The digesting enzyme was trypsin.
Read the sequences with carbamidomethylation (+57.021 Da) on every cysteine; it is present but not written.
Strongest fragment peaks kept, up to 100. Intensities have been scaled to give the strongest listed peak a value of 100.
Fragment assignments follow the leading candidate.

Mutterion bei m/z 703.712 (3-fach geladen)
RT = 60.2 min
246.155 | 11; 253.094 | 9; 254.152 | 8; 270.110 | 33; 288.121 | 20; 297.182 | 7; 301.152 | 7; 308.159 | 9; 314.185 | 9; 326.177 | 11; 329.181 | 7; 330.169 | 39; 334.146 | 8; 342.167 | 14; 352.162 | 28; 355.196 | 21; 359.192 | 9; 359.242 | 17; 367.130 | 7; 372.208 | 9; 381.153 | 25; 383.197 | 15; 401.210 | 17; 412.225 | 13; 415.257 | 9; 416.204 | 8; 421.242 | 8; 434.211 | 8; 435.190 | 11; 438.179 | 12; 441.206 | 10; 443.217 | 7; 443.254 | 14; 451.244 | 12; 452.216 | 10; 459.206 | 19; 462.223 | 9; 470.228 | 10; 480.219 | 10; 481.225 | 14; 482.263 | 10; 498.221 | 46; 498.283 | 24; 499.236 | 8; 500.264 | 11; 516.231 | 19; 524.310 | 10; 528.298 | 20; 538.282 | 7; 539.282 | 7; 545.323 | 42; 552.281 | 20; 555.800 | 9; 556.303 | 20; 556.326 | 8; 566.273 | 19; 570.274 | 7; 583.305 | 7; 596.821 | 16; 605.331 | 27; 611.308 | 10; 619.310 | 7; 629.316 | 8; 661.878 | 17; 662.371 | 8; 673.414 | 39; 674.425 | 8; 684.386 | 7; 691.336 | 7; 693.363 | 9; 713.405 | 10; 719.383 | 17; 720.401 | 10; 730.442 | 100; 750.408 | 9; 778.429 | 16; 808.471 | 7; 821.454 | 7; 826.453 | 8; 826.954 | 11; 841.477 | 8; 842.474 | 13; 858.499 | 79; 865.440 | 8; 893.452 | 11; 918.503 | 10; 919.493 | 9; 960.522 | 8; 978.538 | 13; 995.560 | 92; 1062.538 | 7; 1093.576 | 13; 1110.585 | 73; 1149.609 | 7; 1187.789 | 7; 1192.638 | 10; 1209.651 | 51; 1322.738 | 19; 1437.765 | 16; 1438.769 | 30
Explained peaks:
730.442 y6
995.560 y8
858.499 y7
1110.585 y9
1209.651 y10
545.323 y4
330.169 TID internal
673.414 y5
270.110 GET-H2O internal
352.162 VDH internal
605.331 y10++
381.153 DHQ internal
498.283 y8++
288.121 GET internal
528.298 y4-NH3
1322.738 y11
661.878 y11++
359.242 y3
719.383 y12++
1437.765 y12
596.821 y10-NH3++
443.254 TIDI internal
978.538 y8-NH3
451.244 HQGK internal
246.155 y2
826.954 y14++ iso1
500.264 QGKW internal
480.219 VDHQ internal
1192.638 y10-NH3
713.405 y6-NH3
919.493 y16++
555.800 y9++
314.185 QGK internal
372.208 GKW internal
253.094 DH internal
254.152 b3-H2O
841.477 y7-NH3
421.242 y7-NH3++
826.453 y14++
443.217 DIVD internal
329.181 b4
Candidate peptides:
#1 ASLGETIDIVDHQGKWLAR (secure)
Theoretical neutral mass: 2108.1015 Da | Share of listed intensity explained: 59% | Bonds covered: 14 of 18 | Precursor neutral mass: 2108.114 Da | Order taken from the database: A1-L3, T6-I7, A18-R19